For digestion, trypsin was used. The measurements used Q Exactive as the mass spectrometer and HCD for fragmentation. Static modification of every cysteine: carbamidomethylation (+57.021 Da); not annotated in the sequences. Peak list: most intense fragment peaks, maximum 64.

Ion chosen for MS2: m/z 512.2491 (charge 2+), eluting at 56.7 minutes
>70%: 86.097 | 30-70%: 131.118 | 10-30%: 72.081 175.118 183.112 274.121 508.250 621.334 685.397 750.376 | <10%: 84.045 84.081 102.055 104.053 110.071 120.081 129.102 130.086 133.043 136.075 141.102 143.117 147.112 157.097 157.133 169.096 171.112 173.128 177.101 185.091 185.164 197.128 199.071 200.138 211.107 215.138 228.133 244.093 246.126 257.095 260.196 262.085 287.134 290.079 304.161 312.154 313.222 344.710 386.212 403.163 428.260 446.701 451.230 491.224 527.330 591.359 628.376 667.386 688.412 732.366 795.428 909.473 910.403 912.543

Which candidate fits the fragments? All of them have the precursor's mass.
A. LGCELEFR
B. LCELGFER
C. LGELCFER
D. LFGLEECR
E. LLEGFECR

Candidate B.

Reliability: high
Ions assigned: 175.118 y1+ +R, 304.161 y2+ +E, 451.230 y3+ +F, 508.250 y4+ +G, 621.334 y5+ +L, 750.376 y6+ +E, 910.403 y7+ +C, 274.121 b2+ +LC, 403.163 b3+ +E, 287.134 y2-NH3+, 491.224 y4-NH3+, 732.366 y6-H2O+, 446.701 y7-H2O++, 246.126 a2+, 143.117 internal LG-CO, 171.112 internal LG, 262.085 internal CE-CO, 290.079 internal CE, 84.045 E-H2O immonium, 86.097 L/I immonium, 102.055 E immonium, 120.081 F immonium, 133.043 C(cam) immonium